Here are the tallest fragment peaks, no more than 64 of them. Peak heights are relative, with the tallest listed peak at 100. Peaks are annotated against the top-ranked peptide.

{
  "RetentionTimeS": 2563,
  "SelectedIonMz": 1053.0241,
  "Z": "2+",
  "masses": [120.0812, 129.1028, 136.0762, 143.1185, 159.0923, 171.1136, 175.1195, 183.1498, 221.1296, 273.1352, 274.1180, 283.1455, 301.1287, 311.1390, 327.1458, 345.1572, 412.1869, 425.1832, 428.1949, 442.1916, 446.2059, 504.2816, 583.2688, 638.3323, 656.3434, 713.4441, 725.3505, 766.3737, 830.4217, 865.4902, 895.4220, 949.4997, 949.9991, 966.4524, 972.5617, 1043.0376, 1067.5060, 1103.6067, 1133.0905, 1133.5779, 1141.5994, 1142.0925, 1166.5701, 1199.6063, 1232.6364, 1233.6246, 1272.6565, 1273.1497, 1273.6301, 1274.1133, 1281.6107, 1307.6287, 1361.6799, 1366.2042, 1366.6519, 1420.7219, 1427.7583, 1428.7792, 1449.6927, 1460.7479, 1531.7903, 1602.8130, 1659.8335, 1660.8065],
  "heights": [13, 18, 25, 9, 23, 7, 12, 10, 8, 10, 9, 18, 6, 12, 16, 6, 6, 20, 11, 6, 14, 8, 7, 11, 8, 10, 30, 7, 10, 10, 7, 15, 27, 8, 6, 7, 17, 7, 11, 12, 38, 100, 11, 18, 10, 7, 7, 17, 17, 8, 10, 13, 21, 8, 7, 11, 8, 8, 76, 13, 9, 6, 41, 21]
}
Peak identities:
immonium F 120.0812
immonium W 159.0923
y1 175.1195
b2 274.1180
b3-H2O 327.1458
b3 345.1572
b4-H2O 428.1949
b4 446.2059
y4 504.2816
b6-H2O 638.3323
b6 656.3434
y13++ 725.3505
y6 766.3737
y15++ 830.4217
y7 895.4220
y8 966.4524
y9 1067.5060
y10 1166.5701
y11 1281.6107
y13 1449.6927
y15 1659.8335
Proposed peptides:
1) WSATPLPADVTAEFDTLDR (0.99)
Elemental formula: C94H141N23O32
Monoisotopic mass: 2104.0113 Da
Error: +10.6 ppm
Intensity explained: 36%
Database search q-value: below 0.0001
Protein: Cysteine--tRNA ligase (cysS, Q72BQ5)
Position in protein: 334-352
Organism: Nitratidesulfovibrio vulgaris
Neutral mass: 2104.034 Da

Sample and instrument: Organisms in this study: Nitratidesulfovibrio vulgaris str. Hildenborough and Methanococcus maripaludis S2. Sample conditions: material: whole cells; medium: CCMA medium, anaerobic, 37 °C; time: stationary phase. Protein cleavage by trypsin. Fragmentation was carried out by HCD, with Orbitrap Exploris 480 as the instrument.